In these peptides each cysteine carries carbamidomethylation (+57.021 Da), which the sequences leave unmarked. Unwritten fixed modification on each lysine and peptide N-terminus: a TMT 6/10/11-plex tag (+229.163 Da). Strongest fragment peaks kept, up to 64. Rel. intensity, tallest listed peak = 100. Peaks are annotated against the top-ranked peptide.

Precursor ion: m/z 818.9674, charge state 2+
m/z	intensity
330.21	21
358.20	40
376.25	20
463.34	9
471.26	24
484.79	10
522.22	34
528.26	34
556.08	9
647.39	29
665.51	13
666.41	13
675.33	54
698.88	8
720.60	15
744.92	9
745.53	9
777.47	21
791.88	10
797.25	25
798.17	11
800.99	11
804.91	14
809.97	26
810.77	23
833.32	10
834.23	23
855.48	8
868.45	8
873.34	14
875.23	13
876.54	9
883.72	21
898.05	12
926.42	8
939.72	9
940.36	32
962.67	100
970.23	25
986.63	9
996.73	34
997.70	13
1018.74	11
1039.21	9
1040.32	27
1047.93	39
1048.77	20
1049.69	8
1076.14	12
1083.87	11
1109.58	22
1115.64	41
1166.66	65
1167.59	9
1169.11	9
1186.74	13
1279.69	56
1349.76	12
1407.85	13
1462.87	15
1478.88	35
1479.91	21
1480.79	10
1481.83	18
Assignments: y4 = 522.22, y8 = 962.67, y9 +F = 1109.58, y10 +G = 1166.66, y11 +L = 1279.69, b1 +Q = 358.20, b2 +L = 471.26, b3 +G = 528.26, b4 +F = 675.33, b6 +PT = 873.34, b7 +L = 986.63, b8 +E = 1115.64, b9 +A = 1186.74, b10 +Y = 1349.76, b11 +L = 1462.87, b6-H2O = 855.48, a1 = 330.21, a4 = 647.39, p-H2O++ = 809.97, y10 13C = 1167.59
Call: QLGFPTLEAYLR (confidence 0.99)
Molecular formula: C74[13C]4H122N17[15N]O20 | Calculated mass: 1635.9187 Da | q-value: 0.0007 | Source protein: Tudor domain-containing protein 7 (TDRD7, Q8NHU6) | Residues: 43-54 | Measured neutral mass: 1635.920 Da | Order not shown by the fragments: P5-T6

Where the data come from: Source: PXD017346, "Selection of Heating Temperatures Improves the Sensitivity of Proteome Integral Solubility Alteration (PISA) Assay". The sample was obtained from Homo sapiens. The study evaluates how the choice of heating temperatures affects the sensitivity of the proteome integral solubility alteration (PISA) thermal shift assay. Human cell line lysate was treated with a ligand (here 10 mM NAD) or control, heated at selected temperatures (52 and 54 °C), and the soluble fractions were compared by TMT-based quantitative proteomics. Sample details: material: cell line lysate. Proteins were proteolysed with trypsin. Data were collected with CID fragmentation on Orbitrap Fusion. Fragment m/z values are accurate only to about 0.5.